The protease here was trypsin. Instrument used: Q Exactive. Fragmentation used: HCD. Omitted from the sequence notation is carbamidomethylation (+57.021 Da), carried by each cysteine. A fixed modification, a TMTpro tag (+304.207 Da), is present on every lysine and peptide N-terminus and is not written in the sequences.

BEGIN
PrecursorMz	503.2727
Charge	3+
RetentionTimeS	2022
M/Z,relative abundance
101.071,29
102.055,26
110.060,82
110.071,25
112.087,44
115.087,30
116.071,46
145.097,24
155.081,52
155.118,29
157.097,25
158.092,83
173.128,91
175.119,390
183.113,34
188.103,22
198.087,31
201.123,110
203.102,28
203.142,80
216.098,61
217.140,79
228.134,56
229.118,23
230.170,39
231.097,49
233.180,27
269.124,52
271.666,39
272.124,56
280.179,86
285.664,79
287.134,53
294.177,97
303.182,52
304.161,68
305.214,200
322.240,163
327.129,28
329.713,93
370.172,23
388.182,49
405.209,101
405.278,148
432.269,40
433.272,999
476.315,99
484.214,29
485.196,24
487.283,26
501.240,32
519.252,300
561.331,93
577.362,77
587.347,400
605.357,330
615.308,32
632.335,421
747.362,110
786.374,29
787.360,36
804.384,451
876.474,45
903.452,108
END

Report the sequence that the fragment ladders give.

The precursor is at m/z 503.2727, its charge is 3+, and its neutral mass is 1506.796 Da.

For the y series, read from the C-terminus and start from water plus a proton (19.018):
y1 175.119: +156.101 = R
y2 304.161: +129.042 = E
y3 405.209: +101.048 = T
y4 519.252: +114.043 = N
y5 632.335: +113.083 = L/I
y6 747.362: +115.027 = D
y7 804.384: +57.022 = G
y8 903.452: +99.068 = V
Beyond the last y ion, up to the whole peptide (MH+): 604.35 = an unassigned stretch

b series, N-terminal end first, starting from the mass of a proton (1.007):
b1 433.272: +432.265 = Q with the terminal +304.21
b3 605.357: +172.085 = a gap consistent with A + T
b? 876.474: +271.117 = a gap consistent with D + R

Result: Q[172.085]VGDLNTER, incomplete where a mass is shown. Each L may be isoleucine.

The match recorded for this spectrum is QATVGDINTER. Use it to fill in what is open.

The gap of 172.085 is AT, calculated 172.085.
The peptide's calculated mass is 1506.796 Da.

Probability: 0.99
Matched peaks: y_1 +R = 175.119, y_2 +E = 304.161, y_3 +T = 405.209, y_4 +N = 519.252, y_5 +I = 632.335, y_6 +D = 747.362, y_7 +G = 804.384, y_8 +V = 903.452, b_1 +Q = 433.272, b_3 +AT = 605.357, b_6 +VGD = 876.474, y_1-NH3 = 158.092, y_2-NH3 = 287.134, y_3-NH3 = 388.182, y_4-H2O = 501.240, y_5-NH3 = 615.308, y_7-H2O = 786.374, y_7-NH3 = 787.360, b_2-NH3 = 487.283, b_3-H2O = 587.347, a_1 = 405.278, a_2 = 476.315, a_3 = 577.362, internal-VG = 157.097, internal-TV-CO = 173.128, internal-TV-H2O = 183.113, internal-NT-CO = 188.103, internal-NT-H2O = 198.087, internal-TV = 201.123, internal-TE-CO = 203.102, internal-NT = 216.098, internal-IN = 228.134, internal-DI = 229.118, internal-TE = 231.097, internal-VGD = 272.124, immonium Q = 101.071, immonium E = 102.055, immonium R-NH3 = 112.087, intact tag = 305.214